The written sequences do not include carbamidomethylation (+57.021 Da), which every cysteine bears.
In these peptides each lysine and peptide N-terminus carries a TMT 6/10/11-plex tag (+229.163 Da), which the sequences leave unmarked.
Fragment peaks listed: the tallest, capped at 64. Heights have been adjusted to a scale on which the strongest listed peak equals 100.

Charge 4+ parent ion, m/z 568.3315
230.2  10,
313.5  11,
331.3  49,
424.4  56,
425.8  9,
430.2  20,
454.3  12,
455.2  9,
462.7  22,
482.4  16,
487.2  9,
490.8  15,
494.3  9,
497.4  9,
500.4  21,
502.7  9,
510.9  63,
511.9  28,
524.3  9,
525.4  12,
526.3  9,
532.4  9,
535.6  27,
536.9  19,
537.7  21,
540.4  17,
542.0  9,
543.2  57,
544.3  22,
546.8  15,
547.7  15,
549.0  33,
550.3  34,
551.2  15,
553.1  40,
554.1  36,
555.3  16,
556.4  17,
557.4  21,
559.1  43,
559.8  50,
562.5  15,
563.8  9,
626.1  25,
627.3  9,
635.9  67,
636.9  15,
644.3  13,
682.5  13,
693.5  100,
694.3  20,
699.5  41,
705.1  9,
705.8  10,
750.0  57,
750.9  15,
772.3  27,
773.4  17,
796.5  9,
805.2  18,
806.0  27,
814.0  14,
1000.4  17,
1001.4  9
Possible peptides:
1. SILTQIDHILMDKER [very high]
Mods: only the fixed ones
Molecular formula: C94[13C]8H174N24[15N]2O29S
Calculated monoisotopic mass: 2269.2870 Da
Mass error: +4.4 ppm
Share of listed intensity explained: 46%
Backbone bonds with an ion: 10 of 14
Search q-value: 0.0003
Protein: Protein AATF (AATF, Q9NY61)
Residues: 391-405
Species: Homo sapiens
Neutral mass: 2269.297 Da
Order taken from the database: S1-I2, H8-I9, M11-D12, K13-E14
Matched peaks: y3(2+) = 331.3 | y5(2+) = 454.3 | y6(2+) = 510.9 | y8(2+) = 635.9 | y8(3+) = 424.4 | y9(2+) = 693.5 | y10(2+) = 750.0 | y11(2+) = 814.0 | b2 = 430.2 | b3 = 543.2 | b4 = 644.3 | b5 = 772.3 | b7 = 1000.4 | b9(2+) = 626.1 | b10(2+) = 682.5 | b14(3+) = 699.5 | parent-H2O(4+) = 563.8 | b3 isotope = 544.3 | b5 isotope = 773.4 | b7 isotope = 1001.4

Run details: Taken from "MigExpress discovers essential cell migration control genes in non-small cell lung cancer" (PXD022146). Species sampled: Homo sapiens. Recorded for this sample: material: cultured cells (cell lysate); medium: RPMI with 10% FBS. The protease used was trypsin. The instrument in this experiment was Orbitrap Fusion Lumos; ions were fragmented by CID. MS2 resolution: low (0.5 m/z tolerance).